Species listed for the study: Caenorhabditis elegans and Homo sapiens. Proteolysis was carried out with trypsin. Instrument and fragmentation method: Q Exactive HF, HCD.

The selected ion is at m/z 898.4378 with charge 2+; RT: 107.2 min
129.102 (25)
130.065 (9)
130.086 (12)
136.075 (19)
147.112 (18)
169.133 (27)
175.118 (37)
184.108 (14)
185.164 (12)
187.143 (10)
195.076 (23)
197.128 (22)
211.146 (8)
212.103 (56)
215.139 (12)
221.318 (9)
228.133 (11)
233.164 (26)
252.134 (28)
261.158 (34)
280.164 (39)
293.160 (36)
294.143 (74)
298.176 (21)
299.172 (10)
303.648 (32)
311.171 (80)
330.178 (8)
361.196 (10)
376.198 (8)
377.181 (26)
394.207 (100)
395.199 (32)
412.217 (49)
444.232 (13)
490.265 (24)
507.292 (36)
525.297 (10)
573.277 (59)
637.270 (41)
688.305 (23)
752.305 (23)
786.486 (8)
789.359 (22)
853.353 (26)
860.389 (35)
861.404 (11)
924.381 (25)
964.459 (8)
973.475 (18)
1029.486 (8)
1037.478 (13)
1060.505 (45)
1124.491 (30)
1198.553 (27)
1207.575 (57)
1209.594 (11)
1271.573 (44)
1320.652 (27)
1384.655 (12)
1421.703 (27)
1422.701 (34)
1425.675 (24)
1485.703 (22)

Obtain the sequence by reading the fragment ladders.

Precursor neutral mass is 1794.861 Da (m/z 898.4378, charge state 2+).

y ladder from the C-terminus, baseline water + proton = 19.018:
y1 175.118: +156.100 = R
y2 361.196: +186.078 = W
y4 637.270: +276.074 = a gap that could be E + M(+15.99)
y5 752.305: +115.035 = possibly D
y6 853.353: +101.048 = T
y7 924.381: +71.028 = A
y8 1037.478: +113.097 = L/I
y9 1124.491: +87.013 = S
y10 1271.573: +147.082 = F
y11 1384.655: +113.082 = L/I
y12 1485.703: +101.048 = T
From the end of the y ladder to the whole peptide (MH+): 310.17 = a gap, left open

b series, N-terminal end first, starting from the mass of a proton (1.007):
b2 212.103: +211.096 = a gap that could be N + P
b3 311.171: +99.068 = V
b4 412.217: +101.046 = T
b5 525.297: +113.080 = L/I

These singly charged ions give only part of the sequence: [211.096 Da]VTLFSLAT[115.035 Da][276.074 Da]WR. Read L as L or I.

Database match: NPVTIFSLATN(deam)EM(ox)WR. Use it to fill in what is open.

NP accounts for the 211.096 gap (calc. 211.096).
N(deam) accounts for the 115.035 gap (calc. 115.027).
EM(ox) accounts for the 276.074 gap (calc. 276.078).
The whole peptide comes to 1794.861 Da, against 1794.861 measured.

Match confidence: 0.98
Marked peaks: 175.118 is y1+; 361.196 is y2+; 637.270 is y4+; 752.305 is y5+; 853.353 is y6+; 924.381 is y7+; 1037.478 is y8+; 1124.491 is y9+; 1271.573 is y10+; 1384.655 is y11+; 1485.703 is y12+; 212.103 is b2+; 311.171 is b3+; 412.217 is b4+; 525.297 is b5+; 444.232 is y3-CH4SO+; 573.277 is y4-CH4SO+; 688.305 is y5-CH4SO+; 860.389 is y7-CH4SO+; 973.475 is y8-CH4SO+; 1060.505 is y9-CH4SO+; 1207.575 is y10-CH4SO+; 1320.652 is y11-CH4SO+; 1421.703 is y12-CH4SO+; 195.076 is b2-NH3+; 293.160 is b3-H2O+; 294.143 is b3-NH3+; 394.207 is b4-H2O+; 395.199 is b4-NH3+; 507.292 is b5-H2O+; 184.108 is a2+; 169.133 is int(PV-CO); 187.143 is int(TI-CO); 197.128 is int(PV); 215.139 is int(TI); 233.164 is int(IF-CO); 261.158 is int(IF); 280.164 is int(PVT-H2O); 298.176 is int(PVT); 1422.701 is y12-CH4SO+ isotope